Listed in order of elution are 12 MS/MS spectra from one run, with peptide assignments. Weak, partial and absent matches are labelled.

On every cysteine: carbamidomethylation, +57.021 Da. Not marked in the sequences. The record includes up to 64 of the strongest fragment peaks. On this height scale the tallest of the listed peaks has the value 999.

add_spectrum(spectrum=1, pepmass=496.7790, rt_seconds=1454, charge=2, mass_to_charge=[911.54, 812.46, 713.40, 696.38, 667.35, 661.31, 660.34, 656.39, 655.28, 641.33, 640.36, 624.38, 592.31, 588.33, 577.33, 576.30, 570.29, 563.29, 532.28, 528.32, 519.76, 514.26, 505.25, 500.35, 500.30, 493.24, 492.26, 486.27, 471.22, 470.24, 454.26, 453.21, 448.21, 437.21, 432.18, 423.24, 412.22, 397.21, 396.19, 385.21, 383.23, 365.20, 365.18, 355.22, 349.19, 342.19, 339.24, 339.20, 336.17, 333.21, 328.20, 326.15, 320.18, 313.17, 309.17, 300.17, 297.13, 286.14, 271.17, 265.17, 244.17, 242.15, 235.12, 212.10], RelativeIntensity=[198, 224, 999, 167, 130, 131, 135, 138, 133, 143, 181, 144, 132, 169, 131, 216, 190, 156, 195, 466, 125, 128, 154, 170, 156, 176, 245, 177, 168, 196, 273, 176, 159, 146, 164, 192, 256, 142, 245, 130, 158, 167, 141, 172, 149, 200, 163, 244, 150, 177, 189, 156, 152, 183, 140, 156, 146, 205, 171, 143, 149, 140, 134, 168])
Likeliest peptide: no peptide assigned

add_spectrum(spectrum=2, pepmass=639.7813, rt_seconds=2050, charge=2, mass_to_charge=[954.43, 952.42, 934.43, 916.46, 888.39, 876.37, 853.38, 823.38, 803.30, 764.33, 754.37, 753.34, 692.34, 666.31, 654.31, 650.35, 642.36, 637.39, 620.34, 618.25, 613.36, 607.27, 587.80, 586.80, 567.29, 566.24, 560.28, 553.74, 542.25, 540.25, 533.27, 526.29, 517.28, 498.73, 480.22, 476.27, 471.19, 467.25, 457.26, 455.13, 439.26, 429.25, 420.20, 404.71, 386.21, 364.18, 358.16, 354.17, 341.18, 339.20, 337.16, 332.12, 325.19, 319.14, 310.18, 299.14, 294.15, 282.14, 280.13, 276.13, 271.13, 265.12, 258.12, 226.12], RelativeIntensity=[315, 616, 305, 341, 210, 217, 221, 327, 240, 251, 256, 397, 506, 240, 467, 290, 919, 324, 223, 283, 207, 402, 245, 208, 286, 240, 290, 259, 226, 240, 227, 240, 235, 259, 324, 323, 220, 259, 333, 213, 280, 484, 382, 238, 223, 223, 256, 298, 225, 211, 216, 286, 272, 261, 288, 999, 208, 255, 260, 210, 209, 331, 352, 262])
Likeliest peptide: YYEMTDESLK [probable, 85%]
Precursor mass error: -0.4 ppm | Bond coverage: 4 of 9 | Cleavage: one end was not made by the enzyme
Ions assigned: [(299.14, "a2"), (476.27, "y4"), (692.34, "y6"), (823.38, "y7"), (952.42, "y8")]

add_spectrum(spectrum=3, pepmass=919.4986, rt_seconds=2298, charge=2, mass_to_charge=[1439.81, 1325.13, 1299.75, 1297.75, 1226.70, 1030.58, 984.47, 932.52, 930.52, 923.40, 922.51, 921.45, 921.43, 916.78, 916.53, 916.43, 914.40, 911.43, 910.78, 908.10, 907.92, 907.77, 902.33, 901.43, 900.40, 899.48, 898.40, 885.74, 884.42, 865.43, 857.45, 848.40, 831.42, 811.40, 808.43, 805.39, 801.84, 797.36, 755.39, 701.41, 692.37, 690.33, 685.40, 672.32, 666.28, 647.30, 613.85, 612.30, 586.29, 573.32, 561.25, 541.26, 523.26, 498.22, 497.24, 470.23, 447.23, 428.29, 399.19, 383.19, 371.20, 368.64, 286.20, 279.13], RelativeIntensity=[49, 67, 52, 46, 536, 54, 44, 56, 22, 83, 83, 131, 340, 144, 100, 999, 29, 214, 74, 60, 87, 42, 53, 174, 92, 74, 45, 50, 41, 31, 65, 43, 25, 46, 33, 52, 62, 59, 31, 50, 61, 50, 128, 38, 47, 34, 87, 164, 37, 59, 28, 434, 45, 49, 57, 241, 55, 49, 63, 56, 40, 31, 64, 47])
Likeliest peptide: (+26)-SADVAAAPVVTEKPITDK [uncertain, 40%]
Ions assigned: [(399.19, "b4"), (470.23, "b5"), (523.26, "b6-18"), (541.26, "b6"), (573.32, "y5"), (612.30, "b7"), (613.85, "y11^2+"), (701.41, "y6"), (808.43, "b9"), (1030.58, "y9"), (1226.70, "y11"), (1297.75, "y12"), (1439.81, "y14")]

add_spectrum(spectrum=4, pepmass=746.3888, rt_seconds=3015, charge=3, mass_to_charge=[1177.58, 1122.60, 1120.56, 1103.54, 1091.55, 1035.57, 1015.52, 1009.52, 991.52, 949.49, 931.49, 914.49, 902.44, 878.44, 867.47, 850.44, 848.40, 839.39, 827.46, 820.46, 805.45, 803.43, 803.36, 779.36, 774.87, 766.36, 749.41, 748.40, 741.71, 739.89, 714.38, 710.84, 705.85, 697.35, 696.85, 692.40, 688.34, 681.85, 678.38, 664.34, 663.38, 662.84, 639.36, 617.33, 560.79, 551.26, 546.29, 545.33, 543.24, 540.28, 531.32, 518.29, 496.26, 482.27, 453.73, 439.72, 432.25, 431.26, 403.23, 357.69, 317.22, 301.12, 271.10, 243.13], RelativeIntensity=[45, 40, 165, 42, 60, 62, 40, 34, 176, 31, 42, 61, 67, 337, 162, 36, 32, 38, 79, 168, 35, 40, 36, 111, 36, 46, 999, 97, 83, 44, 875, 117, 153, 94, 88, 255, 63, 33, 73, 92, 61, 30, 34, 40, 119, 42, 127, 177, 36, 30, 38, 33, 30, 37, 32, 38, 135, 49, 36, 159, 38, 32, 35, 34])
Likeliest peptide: FLQLHLDPASSNSLPAN(deam)GNIK [probable, 85%]; else FLQLHLDPASSNSLPANGN(deam)IK [outside chance, 10%]
Positional isomers that this scan does not fully resolve.
Precursor mass error: -1.9 ppm | Bond coverage: 10 of 20
Ions assigned (first sequence): [(357.69, "y7^2+"), (431.26, "y4"), (518.29, "b9^2+"), (546.29, "y5"), (617.33, "y6"), (639.36, "b5"), (696.85, "b13-18^2+"), (697.35, "y7-17"), (705.85, "b13^2+"), (714.38, "y7"), (827.46, "y8"), (850.44, "b7-17"), (867.47, "b7"), (914.49, "y9"), (1035.57, "b9"), (1122.60, "b10")]

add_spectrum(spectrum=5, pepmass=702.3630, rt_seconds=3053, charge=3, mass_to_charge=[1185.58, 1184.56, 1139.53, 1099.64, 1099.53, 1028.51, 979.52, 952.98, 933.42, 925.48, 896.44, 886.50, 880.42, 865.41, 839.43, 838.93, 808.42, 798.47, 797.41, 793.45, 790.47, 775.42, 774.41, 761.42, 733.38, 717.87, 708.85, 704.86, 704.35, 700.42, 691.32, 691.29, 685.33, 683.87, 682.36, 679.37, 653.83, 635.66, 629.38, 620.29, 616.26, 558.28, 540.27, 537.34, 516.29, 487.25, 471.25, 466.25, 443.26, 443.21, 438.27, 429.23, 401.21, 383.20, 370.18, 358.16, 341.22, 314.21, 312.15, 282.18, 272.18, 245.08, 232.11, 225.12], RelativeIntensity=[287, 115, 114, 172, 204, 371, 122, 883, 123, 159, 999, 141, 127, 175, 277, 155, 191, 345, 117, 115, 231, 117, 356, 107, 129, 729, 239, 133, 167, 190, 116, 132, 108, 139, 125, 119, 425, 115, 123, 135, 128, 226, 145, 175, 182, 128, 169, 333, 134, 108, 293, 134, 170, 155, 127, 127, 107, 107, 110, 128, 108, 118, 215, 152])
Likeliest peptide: SLLDELQSDQWPVKPGHR [probable, 90%]
Precursor mass error: -1.4 ppm | Bond coverage: 8 of 17 | Cleavage: one end was not made by the enzyme
Ions assigned: [(314.21, "b3"), (358.16, "internal-LDE"), (429.23, "b4"), (466.25, "y4"), (471.25, "internal-LLDE"), (540.27, "b5-18"), (558.28, "b5"), (635.66, "y16^3+"), (653.83, "y11^2+"), (717.87, "y12^2+"), (774.41, "y13^2+"), (790.47, "y7"), (838.93, "y14^2+"), (839.43, "y14^2+ isotope"), (896.44, "y15^2+"), (952.98, "y16^2+")]

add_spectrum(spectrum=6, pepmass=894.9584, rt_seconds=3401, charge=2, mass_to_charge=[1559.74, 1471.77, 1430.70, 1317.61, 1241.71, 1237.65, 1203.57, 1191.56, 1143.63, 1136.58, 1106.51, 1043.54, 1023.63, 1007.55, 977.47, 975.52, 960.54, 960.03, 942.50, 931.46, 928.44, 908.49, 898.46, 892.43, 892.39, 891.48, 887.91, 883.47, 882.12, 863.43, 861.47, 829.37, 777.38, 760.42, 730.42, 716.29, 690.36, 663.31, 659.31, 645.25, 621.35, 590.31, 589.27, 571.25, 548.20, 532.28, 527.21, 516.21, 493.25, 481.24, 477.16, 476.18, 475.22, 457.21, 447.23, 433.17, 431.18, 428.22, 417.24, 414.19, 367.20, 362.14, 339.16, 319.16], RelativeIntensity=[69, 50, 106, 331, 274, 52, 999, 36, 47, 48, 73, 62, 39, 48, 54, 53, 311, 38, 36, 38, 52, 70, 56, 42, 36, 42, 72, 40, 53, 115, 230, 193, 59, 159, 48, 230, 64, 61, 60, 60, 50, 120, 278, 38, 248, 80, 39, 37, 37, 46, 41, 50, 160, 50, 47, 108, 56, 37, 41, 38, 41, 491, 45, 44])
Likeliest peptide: (+26)-AGYDDPAIVTGIGTIDGK [probable, 90%]
Precursor mass error: +4.5 ppm | Bond coverage: 10 of 17
Ions assigned: [(319.16, "y3"), (433.17, "b4"), (548.20, "b5"), (590.31, "y6"), (621.35, "y13^2+"), (645.25, "b6"), (716.29, "b7"), (760.42, "y8"), (829.37, "b8"), (861.47, "y9"), (928.44, "b9"), (960.54, "y10"), (1241.71, "y13"), (1471.77, "y15")]

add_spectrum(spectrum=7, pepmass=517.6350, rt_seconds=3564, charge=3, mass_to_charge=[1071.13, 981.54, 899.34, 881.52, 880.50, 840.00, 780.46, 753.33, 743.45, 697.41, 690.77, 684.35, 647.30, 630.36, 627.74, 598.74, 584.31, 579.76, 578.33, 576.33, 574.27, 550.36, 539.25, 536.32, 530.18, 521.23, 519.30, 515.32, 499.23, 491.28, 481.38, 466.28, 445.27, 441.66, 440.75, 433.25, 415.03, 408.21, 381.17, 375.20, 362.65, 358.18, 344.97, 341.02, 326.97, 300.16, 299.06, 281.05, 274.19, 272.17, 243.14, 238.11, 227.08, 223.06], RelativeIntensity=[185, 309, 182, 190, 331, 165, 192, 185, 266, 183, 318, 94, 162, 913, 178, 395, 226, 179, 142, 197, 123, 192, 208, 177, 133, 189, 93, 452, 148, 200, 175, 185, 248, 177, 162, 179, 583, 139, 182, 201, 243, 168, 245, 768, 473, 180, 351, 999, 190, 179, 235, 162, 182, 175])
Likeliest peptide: LTEIITHLLAAAER [favoured, 65%]
Ions assigned: [(358.18, "y3-17"), (375.20, "y3"), (440.75, "y8^2+"), (491.28, "y9^2+"), (630.36, "y6"), (743.45, "y7"), (880.50, "y8"), (981.54, "y9")]

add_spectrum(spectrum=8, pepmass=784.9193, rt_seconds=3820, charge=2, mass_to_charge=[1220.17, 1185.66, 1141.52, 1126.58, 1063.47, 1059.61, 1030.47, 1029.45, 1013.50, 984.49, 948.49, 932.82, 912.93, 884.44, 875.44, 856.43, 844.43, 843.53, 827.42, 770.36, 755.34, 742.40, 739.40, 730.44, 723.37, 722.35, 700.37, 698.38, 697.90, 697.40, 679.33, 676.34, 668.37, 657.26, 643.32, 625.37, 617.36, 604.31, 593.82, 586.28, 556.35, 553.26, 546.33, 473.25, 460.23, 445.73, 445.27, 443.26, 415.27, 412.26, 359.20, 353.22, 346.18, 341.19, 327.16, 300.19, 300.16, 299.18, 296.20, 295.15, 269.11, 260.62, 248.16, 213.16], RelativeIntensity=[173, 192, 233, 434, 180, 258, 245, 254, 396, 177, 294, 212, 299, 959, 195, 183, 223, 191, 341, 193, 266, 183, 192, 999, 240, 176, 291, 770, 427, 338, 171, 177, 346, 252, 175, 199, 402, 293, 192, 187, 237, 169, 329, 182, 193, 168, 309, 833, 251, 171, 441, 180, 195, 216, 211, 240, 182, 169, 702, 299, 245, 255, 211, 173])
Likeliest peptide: (+26)-IGVFIEGEPIEPSR [probable, 90%]
Precursor mass error: -0.4 ppm | Bond coverage: 7 of 13
Ions assigned: [(296.20, "b3"), (300.16, "internal-IEG"), (341.19, "y3-18"), (359.20, "y3"), (415.27, "a4"), (443.26, "b4"), (556.35, "b5"), (698.38, "y6"), (742.40, "b7"), (827.42, "y7"), (884.44, "y8"), (1013.50, "y9"), (1126.58, "y10")]

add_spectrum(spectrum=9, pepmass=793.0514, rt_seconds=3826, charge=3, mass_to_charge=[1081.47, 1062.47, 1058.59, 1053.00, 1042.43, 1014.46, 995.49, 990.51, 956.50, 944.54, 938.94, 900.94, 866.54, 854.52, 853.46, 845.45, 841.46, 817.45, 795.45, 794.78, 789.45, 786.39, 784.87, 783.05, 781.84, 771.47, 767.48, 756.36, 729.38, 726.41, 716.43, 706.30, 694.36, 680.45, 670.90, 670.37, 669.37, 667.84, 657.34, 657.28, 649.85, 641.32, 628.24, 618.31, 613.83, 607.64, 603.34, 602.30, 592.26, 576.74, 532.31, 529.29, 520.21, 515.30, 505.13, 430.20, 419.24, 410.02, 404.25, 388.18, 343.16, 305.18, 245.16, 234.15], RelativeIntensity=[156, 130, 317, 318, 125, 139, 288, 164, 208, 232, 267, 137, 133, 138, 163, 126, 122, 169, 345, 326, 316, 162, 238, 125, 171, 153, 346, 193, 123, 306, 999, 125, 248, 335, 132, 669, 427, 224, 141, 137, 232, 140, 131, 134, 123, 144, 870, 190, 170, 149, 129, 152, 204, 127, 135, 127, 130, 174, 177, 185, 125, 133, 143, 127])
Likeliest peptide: (+26)-FVDISKEDLELGDEDEVKDR [outside chance, 35%]
Ions assigned: [(817.45, "a7"), (845.45, "b7"), (938.94, "y16^2+"), (995.49, "y17^2+"), (1053.00, "y18^2+"), (1062.47, "y9")]

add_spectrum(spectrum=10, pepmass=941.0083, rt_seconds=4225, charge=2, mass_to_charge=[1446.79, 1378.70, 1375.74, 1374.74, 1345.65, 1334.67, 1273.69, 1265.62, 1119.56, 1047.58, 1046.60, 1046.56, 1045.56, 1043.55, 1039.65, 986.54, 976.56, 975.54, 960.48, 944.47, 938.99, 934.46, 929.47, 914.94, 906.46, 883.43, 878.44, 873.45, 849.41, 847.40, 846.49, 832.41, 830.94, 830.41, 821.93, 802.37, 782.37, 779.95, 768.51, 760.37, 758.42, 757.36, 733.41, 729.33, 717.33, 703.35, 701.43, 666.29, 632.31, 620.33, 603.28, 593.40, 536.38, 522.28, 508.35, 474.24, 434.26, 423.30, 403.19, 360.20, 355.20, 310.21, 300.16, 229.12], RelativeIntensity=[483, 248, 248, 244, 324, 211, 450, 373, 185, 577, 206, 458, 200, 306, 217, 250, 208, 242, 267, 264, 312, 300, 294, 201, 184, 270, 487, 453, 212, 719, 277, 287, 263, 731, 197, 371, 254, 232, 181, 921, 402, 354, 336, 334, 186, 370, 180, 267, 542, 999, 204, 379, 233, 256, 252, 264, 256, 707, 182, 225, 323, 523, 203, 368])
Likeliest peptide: (+26)-IVALIGGPCSEGPGTIVSK [uncertain, 40%]
Ions assigned: [(310.21, "b3"), (423.30, "b4"), (536.38, "b5"), (593.40, "b6"), (701.43, "y7"), (821.93, "y17^2+"), (1334.67, "b14"), (1345.65, "y14")]

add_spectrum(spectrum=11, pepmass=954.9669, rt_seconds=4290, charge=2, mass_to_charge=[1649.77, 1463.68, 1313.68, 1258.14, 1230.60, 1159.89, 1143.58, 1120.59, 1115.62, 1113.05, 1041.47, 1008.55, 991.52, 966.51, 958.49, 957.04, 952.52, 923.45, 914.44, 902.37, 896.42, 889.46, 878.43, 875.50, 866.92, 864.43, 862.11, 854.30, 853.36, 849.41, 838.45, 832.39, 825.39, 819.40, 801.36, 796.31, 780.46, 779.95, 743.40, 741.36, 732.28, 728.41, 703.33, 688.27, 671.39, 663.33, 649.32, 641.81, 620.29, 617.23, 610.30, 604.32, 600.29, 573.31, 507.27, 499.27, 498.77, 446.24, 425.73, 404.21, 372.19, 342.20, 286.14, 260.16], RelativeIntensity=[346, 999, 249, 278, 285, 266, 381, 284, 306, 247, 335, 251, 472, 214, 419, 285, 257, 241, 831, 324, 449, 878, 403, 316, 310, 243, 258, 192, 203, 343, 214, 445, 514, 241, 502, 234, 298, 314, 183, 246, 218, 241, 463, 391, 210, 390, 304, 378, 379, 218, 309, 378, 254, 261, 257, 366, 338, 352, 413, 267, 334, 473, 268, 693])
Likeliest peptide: EADDKELLLDSAYWLQ [favoured, 65%]
Ions assigned: [(260.16, "y2"), (342.20, "internal-LLD"), (446.24, "y3"), (641.81, "b12-18^2+"), (688.27, "b6"), (801.36, "b7"), (825.39, "b14^2+"), (914.44, "b8"), (1463.68, "b13"), (1649.77, "b14")]

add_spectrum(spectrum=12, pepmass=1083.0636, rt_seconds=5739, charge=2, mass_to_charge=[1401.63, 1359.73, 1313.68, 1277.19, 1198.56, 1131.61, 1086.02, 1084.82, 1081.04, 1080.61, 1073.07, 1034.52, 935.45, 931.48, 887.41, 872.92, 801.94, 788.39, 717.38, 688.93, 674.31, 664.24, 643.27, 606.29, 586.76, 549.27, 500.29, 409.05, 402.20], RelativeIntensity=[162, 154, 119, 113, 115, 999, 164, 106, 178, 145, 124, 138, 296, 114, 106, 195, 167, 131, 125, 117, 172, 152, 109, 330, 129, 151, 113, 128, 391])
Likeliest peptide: (+26)-DFLFGSLEVPLVNMETSLK [uncertain, 40%]
Ions assigned: [(402.20, "b3"), (549.27, "b4"), (606.29, "b5"), (935.45, "b8"), (1034.52, "b9"), (1131.61, "y10"), (1359.73, "y12")]

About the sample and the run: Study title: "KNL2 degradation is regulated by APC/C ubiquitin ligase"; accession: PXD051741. Sample origin: Arabidopsis thaliana. Sample conditions: extract: IgG bead affinity purification, in-gel tryptic digest. Digestion enzyme: trypsin. Which instrument? maXis.